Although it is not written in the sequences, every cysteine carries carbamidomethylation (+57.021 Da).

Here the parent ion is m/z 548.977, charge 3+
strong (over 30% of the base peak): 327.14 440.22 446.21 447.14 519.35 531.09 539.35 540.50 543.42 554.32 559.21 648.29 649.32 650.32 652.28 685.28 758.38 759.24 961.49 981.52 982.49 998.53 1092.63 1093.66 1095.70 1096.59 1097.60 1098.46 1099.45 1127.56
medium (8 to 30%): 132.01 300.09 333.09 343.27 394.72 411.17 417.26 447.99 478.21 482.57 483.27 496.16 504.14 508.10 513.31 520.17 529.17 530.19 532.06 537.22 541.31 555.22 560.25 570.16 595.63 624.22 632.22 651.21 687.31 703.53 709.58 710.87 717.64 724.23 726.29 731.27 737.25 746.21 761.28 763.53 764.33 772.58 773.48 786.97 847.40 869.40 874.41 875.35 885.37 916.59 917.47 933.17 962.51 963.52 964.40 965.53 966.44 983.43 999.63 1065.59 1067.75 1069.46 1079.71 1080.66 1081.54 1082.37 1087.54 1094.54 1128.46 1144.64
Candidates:
#1 LLFQELLSMNIAPR | 99%
PTMs: none | Elemental formula: C75H125N19O20S | Bond coverage: 9 of 13 | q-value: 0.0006 | Protein: DNA-directed RNA polymerase III subunit RPC2 (RET1, P22276) | Residues: 1127-1140 | Species: Saccharomyces cerevisiae | Measured neutral mass: 1643.909 Da
Peak labels: 343.27: y3 | 394.72: y7 2+ | 327.14: z3 | 440.22: z4 | 554.32: z5 | 685.28: z6 | 885.37: z8 | 998.53: z9 | 1127.56: z10 | 758.38: z13 2+ | 519.35: c4 | 648.29: c5 | 761.28: c6 | 874.41: c7 | 961.49: c8 | 1092.63: c9

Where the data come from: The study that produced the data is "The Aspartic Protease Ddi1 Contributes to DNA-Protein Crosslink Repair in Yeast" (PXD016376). The origin of the sample is Saccharomyces cerevisiae. The study asks whether the conserved aspartic protease Ddi1 helps repair DNA-protein crosslinks in budding yeast. Chromatin from yeast lacking WSS1 and DDI1, complemented with either wild-type DDI1 or the protease-dead ddi1-D220A and treated with hydroxyurea, was compared by SILAC proteomics. enzyme=trypsin. The instrument was Orbitrap Fusion, and the fragmentation method was EThcD. Low-resolution MS/MS; allow 0.5 m/z on fragment masses.